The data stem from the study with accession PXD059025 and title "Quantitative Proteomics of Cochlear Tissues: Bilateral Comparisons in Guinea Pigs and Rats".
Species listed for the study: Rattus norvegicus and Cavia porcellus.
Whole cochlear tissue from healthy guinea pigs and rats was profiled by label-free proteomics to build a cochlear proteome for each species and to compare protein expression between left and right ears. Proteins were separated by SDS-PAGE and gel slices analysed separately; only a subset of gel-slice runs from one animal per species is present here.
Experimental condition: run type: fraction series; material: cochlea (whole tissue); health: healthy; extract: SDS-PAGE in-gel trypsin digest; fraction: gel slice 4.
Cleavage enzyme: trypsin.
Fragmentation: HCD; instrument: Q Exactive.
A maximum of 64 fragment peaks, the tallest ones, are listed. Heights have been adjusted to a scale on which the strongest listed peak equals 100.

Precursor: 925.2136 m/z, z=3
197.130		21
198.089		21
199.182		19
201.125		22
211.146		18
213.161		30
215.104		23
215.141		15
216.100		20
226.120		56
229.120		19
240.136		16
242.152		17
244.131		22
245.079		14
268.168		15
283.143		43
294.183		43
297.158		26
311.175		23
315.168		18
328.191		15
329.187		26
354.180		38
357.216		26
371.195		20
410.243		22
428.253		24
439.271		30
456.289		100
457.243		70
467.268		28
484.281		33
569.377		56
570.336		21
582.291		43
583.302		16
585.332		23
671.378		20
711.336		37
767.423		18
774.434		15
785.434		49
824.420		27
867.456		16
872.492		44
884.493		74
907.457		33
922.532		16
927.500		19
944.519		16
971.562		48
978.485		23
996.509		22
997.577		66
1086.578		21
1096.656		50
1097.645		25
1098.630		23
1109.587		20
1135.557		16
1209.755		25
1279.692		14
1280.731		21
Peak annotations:
  294.18 y2 +FK
  457.24 y3 +Y
  570.34 y4 +I
  671.38 y5 +T
  785.43 y6 +N
  884.49 y7 +V
  997.58 y8 +L
  1096.66 y9 +V
  1209.76 y10 +L
  357.22 b3 +IKD
  456.29 b4 +V
  569.38 b5 +I
  922.53 b9
  1279.69 b12 +IDE
  767.42 y6-H2O
  867.46 y7-NH3
  774.43 b15-NH3^2+
  242.15 int. GAI
  283.14 int. PQG
  297.16 int. VNT-H2O
  311.18 int. NTI-H2O
  315.17 int. VNT
  328.19 int. DVI
  329.19 int. NTI
  354.18 int. PQGA
  428.25 int. LVNT
  582.29 int. PQGAID
Proposed sequence: IKDVIPQGAIDELTALVLVNTIYFK - confident
Modifications: none | Elemental formula: C130H213N29O37 | Monoisotopic mass: 2772.5677 Da | Error: +18.5 ppm | Explained intensity: 52% | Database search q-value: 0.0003 | Measured neutral mass: 2772.619 Da